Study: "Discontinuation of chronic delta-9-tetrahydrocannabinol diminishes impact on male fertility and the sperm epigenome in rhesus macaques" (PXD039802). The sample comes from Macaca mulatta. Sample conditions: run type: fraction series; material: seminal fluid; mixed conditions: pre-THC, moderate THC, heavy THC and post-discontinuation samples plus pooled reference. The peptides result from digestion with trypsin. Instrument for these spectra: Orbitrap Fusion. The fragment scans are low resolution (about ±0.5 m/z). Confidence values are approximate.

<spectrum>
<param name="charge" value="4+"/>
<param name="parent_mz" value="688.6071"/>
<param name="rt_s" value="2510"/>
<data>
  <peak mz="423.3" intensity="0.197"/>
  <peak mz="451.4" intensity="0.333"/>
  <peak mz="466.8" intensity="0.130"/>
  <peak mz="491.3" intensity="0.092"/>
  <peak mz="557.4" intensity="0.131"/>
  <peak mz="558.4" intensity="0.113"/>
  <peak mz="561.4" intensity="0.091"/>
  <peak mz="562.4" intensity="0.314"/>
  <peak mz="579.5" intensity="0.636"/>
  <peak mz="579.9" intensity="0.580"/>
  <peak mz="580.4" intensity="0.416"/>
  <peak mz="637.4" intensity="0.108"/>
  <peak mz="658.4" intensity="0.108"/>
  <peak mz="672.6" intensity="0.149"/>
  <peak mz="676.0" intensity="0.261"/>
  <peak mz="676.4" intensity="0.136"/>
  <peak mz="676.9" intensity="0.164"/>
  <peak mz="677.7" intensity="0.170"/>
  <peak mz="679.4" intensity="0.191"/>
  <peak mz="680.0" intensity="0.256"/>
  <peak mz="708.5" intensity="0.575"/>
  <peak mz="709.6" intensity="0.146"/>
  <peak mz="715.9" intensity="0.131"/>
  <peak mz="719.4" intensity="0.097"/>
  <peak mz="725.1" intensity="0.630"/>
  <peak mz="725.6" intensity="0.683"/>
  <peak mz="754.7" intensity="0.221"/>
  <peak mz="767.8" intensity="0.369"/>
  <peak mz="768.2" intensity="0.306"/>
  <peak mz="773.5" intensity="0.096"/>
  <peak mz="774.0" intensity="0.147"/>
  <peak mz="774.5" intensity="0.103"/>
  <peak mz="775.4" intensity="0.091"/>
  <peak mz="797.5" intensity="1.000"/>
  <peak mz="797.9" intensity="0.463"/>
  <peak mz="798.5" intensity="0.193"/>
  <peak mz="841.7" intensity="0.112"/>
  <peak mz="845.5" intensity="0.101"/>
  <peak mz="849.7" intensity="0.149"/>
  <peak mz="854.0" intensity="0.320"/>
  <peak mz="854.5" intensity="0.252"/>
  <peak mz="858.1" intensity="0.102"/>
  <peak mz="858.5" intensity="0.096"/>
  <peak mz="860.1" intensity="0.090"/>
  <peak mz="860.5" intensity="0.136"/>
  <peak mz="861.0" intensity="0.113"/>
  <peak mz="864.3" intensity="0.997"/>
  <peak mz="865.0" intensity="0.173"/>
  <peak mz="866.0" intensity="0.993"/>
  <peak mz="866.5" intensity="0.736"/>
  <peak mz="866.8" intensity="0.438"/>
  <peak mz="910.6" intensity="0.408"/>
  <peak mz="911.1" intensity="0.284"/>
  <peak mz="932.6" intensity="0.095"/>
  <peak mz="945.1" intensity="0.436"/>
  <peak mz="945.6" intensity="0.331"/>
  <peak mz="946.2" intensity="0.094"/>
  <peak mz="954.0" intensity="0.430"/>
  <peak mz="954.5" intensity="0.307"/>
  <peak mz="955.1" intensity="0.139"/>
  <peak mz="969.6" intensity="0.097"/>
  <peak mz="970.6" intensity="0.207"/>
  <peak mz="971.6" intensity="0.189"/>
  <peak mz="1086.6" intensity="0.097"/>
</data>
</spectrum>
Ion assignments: 451.4 -> y1, 579.5 -> y2, 708.5 -> y3, 845.5 -> y4, 932.6 -> y5, 754.7 -> y17^3, 491.3 -> b2, 676.0 -> b10^2, 797.5 -> b12^2, 854.0 -> b13^2, 910.6 -> b14^2, 954.0 -> b15^2, 709.6 -> y3 iso1
Peptide matches:
1) [TMTpro]-GESGQSTNREQDLLSHEQK[TMTpro] (prob. 99%)
Formula: C101[13C]14H189N31[15N]4O42
Monoisotopic mass: 2750.4080 Da
Precursor error: -3.2 ppm
Matched intensity: 26%
Backbone bonds with an ion: 9 of 18